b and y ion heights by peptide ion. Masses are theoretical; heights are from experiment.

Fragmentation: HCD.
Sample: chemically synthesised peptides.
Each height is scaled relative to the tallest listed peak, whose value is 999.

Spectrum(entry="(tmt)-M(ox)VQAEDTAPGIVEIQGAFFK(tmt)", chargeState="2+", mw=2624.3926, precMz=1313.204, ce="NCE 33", peakList=[(376.276, 999, "y1"), (377.206, 470, "b1"), (476.274, 270, "b2"), (523.344, 719, "y2"), (604.333, 330, "b3"), (670.413, 699, "y3"), (675.370, 230, "b4"), (741.450, 320, "y4"), (767.945, 50, "y12++"), (798.471, 789, "y5"), (804.412, 200, "b5"), (911.501, 40, "y15++"), (919.439, 519, "b6"), (926.530, 579, "y6"), (1020.487, 370, "b7"), (1039.614, 380, "y7"), (1091.524, 799, "b8"), (1168.656, 330, "y8"), (1245.598, 50, "b10"), (1267.725, 370, "y9"), (1358.682, 80, "b11"), (1437.830, 70, "y11"), (1457.751, 60, "b12"), (1534.883, 739, "y12"), (1605.920, 100, "y13"), (1706.968, 130, "y14"), (1821.995, 40, "y15")])

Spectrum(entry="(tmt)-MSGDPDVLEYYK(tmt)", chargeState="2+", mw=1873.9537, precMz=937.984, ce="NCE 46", peakList=[(361.211, 350, "b1"), (376.276, 280, "y1"), (448.243, 180, "b2"), (505.264, 140, "b3"), (539.339, 170, "y2"), (620.291, 999, "b4"), (702.402, 100, "y3"), (717.344, 30, "b5"), (831.445, 40, "y4"), (832.371, 539, "b6"), (931.439, 80, "b7"), (944.529, 20, "y5"), (1044.523, 30, "b8"), (1173.566, 10, "b9")])

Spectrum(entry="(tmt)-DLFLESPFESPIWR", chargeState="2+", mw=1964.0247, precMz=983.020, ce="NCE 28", peakList=[(175.119, 280, "y1"), (345.197, 659, "b1"), (361.198, 90, "y2"), (458.281, 639, "b2"), (571.335, 210, "y4"), (605.350, 779, "b3"), (658.367, 799, "y5"), (718.434, 579, "b4"), (787.410, 70, "y6"), (847.476, 999, "b5"), (934.508, 729, "b6"), (1031.531, 649, "y8"), (1118.563, 869, "y9"), (1178.630, 80, "b8"), (1247.605, 450, "y10"), (1307.672, 450, "b9"), (1360.690, 390, "y11"), (1394.704, 230, "b10"), (1507.758, 330, "y12"), (1604.841, 70, "b12"), (1620.842, 190, "y13"), (1790.920, 50, "b13")])

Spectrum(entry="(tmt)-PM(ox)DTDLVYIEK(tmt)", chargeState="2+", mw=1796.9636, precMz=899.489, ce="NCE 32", peakList=[(376.276, 999, "y1"), (505.318, 749, "y2"), (589.285, 375, "b3"), (618.402, 375, "y3"), (781.466, 749, "y4"), (805.360, 375, "b5"), (880.534, 250, "y5"), (918.444, 250, "b6"), (993.618, 500, "y6"), (1017.512, 250, "b7"), (1108.645, 250, "y7"), (1180.576, 125, "b8"), (1209.693, 375, "y8")])

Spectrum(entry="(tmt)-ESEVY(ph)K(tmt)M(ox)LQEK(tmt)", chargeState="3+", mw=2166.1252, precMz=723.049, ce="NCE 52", peakList=[(359.213, 779, "b1"), (376.276, 689, "y1"), (446.245, 430, "b2"), (447.252, 60, "y5++"), (505.318, 280, "y2"), (575.287, 999, "b3"), (633.377, 170, "y3"), (637.825, 30, "b6++"), (674.356, 450, "b4"), (746.461, 80, "y4"), (917.385, 100, "b5")])

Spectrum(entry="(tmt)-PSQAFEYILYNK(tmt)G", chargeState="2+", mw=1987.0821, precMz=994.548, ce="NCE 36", peakList=[(414.255, 180, "b2"), (433.297, 350, "y2"), (542.314, 380, "b3"), (547.340, 999, "y3"), (613.351, 500, "b4"), (710.403, 509, "y4"), (760.419, 330, "b5"), (823.488, 470, "y5"), (889.462, 709, "b6"), (936.572, 260, "y6"), (957.032, 100, "b12++"), (1052.525, 619, "b7"), (1099.635, 190, "y7"), (1165.609, 500, "b8"), (1228.677, 130, "y8"), (1278.693, 310, "b9"), (1375.746, 170, "y9"), (1441.756, 110, "b10"), (1446.783, 90, "y10"), (1555.799, 60, "b11")])

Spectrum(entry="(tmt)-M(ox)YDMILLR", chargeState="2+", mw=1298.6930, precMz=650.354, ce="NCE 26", peakList=[(175.119, 709, "y1"), (288.203, 60, "y2"), (377.206, 100, "b1"), (401.287, 40, "y3"), (514.371, 30, "y4"), (540.269, 30, "b2"), (645.412, 999, "y5"), (655.296, 569, "b3"), (760.439, 40, "y6"), (786.336, 100, "b4"), (899.420, 260, "b5"), (923.502, 170, "y7"), (1012.505, 260, "b6"), (1125.589, 250, "b7")])

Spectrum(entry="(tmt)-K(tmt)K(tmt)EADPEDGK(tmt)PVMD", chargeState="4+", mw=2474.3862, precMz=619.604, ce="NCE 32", peakList=[(265.085, 70, "y2"), (358.581, 10, "b3+++"), (420.602, 999, "b5+++"), (452.953, 20, "b6+++"), (461.206, 60, "y4"), (495.968, 40, "b7+++"), (534.310, 60, "b8+++"), (630.400, 270, "b5++"), (672.403, 320, "b10+++"), (737.777, 100, "b12+++"), (743.448, 20, "b7++"), (800.961, 20, "b8++"), (875.486, 30, "y6"), (990.513, 20, "y7"), (1216.608, 50, "y9")])

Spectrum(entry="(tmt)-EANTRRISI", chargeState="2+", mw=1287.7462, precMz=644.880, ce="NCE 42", peakList=[(132.102, 80, "y1"), (219.134, 270, "y2"), (332.218, 90, "y3"), (359.213, 859, "b1"), (401.224, 250, "b5++"), (430.250, 320, "b2"), (465.778, 440, "y8++"), (479.275, 659, "b6++"), (488.319, 589, "y4"), (535.817, 200, "b7++"), (544.293, 599, "b3"), (579.333, 999, "b8++"), (745.468, 80, "y6"), (801.442, 260, "b5"), (930.548, 180, "y8")])

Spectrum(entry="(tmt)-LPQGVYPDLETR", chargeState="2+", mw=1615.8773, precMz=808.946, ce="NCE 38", peakList=[(175.119, 200, "y1"), (276.167, 589, "y2"), (343.254, 999, "b1"), (365.690, 20, "y6++"), (405.209, 40, "y3"), (440.307, 30, "b2"), (518.293, 659, "y4"), (568.366, 50, "b3"), (625.387, 100, "b4"), (633.320, 20, "y5"), (637.822, 30, "y11++"), (724.456, 140, "b5"), (730.373, 150, "y6"), (887.519, 90, "b6"), (893.436, 100, "y7"), (992.505, 20, "y8"), (1049.526, 120, "y9"), (1099.599, 70, "b8"), (1177.585, 20, "y10"), (1274.638, 450, "y11"), (1341.725, 10, "b10")])

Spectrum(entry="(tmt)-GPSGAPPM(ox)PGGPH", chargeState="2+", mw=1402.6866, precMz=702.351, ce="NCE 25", peakList=[(156.077, 70, "y1"), (253.130, 420, "y2"), (287.192, 80, "b1"), (310.151, 170, "y3"), (367.172, 30, "y4"), (464.225, 999, "y5"), (471.276, 30, "b3"), (528.298, 30, "b4"), (599.335, 629, "b5"), (611.261, 20, "y6"), (696.388, 60, "b6"), (708.313, 50, "y7"), (805.366, 280, "y8"), (933.425, 20, "y10"), (940.476, 480, "b8"), (1094.550, 70, "b10"), (1117.510, 30, "y12"), (1151.572, 220, "b11"), (1248.624, 10, "b12")])